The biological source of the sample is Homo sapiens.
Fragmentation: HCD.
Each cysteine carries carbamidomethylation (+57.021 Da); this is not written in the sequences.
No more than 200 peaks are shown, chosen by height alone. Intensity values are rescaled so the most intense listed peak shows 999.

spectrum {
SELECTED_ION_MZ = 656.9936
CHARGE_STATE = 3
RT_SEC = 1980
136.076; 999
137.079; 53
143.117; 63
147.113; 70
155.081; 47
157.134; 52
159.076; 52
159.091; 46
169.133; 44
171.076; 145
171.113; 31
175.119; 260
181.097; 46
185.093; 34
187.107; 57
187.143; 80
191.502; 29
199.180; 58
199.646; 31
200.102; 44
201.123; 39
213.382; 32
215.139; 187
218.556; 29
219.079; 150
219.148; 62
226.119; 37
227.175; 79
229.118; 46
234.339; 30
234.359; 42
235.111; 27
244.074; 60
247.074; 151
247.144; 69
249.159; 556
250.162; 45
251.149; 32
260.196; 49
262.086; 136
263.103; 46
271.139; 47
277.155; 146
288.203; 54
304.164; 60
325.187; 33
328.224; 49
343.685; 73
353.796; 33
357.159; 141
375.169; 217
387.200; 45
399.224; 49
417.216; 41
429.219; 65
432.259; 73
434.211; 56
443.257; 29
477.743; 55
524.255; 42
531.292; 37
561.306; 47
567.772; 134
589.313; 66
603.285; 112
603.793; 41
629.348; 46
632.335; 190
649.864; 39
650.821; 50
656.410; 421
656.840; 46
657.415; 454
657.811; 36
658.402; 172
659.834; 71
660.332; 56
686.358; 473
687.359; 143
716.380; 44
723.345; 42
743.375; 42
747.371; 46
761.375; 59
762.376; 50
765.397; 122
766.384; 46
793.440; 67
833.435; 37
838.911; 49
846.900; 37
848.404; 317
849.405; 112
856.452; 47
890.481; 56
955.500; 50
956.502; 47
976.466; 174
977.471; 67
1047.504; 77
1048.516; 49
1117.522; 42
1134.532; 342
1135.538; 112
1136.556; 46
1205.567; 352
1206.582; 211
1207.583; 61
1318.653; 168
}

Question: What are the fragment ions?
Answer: Imm-Y 136.076; Imm-Y iso1 137.079; internal-AS 159.076; y_1 175.119; internal-TL-28 187.143; internal-LL-28 199.180; internal-AQ 200.102; internal-TL 215.139; internal-LL 227.175; internal-CT-18 244.074; a_2 249.159; a_2 iso1 250.162; internal-CT 262.086; b_2 277.155; y_2 304.164; internal-TLL 328.224; internal-CTL-18 357.159; internal-CTL 375.169; y_3 432.259; y_9^2 524.255; y_4 561.306; y_10^2 567.772; y_11^2 603.285; y_5 632.335; y_12-18^2 650.821; y_12^2 659.834; y_12^2 iso1 660.332; y_13^2 716.380; y_6-18 743.375; y_6 761.375; y_6 iso1 762.376; y_15^2 846.900; y_7 848.404; y_7 iso1 849.405; y_8 976.466; y_8 iso1 977.471; y_9 1047.504; y_9 iso1 1048.516; y_10-17 1117.522; y_10 1134.532; y_10 iso1 1135.538; y_11 1205.567; y_12 1318.653

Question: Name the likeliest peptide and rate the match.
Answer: LYCTLLASAQSEAEKER
Chance of being right: 99%

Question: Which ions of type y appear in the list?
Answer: y1, y2, y3, y4, y5, y6, y7, y8, y9, y10, y11, y12, y13 and y15.

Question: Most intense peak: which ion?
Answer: m/z 136.076, ion Imm-Y, the immonium ion of tyrosine.